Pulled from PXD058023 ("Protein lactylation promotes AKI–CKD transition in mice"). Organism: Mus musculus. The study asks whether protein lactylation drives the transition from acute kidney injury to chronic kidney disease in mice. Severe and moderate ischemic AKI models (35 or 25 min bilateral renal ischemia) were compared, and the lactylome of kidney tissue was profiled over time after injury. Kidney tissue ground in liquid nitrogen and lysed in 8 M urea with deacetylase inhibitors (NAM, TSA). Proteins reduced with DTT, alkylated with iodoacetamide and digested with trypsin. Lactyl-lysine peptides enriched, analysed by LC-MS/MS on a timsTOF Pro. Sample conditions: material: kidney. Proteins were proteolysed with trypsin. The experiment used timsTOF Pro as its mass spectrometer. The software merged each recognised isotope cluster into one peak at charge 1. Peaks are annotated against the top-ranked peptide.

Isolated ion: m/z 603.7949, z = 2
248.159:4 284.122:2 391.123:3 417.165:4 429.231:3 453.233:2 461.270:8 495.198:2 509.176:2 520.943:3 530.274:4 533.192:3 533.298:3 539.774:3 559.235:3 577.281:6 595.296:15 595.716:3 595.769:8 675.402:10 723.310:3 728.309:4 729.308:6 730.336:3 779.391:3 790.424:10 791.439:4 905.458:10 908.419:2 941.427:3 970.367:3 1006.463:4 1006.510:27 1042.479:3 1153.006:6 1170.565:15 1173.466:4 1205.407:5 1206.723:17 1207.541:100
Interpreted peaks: 248.159 -> y2 +TK | 461.270 -> y4 +NV | 675.402 -> y5 +K[hydroxyisobutyryl] | 790.424 -> y6 +D | 905.458 -> y7 +D | 453.233 -> y7++ | 1006.510 -> y8 +T | 417.165 -> b4 | 530.274 -> y9-H2O++ | 284.122 -> b3-H2O | 728.309 -> b6-H2O | 729.308 -> b6-NH3 | 941.427 -> b8-H2O | 1042.479 -> b9-H2O | 559.235 -> internal DDK[hydroxyisobutyryl]N
Best hit: EATDDK[hydroxyisobutyryl]NVTK
Probability: 0.90
Calculated monoisotopic mass: 1205.5776 Da
Error: -1.9 ppm
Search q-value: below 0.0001
From protein: Probable arginine--tRNA ligase, mitochondrial (Rars2, Q3U186)
Position in protein: 212-221
Neutral mass: 1205.575 Da
Order taken from the database: E1-A2, N7-V8, T9-K10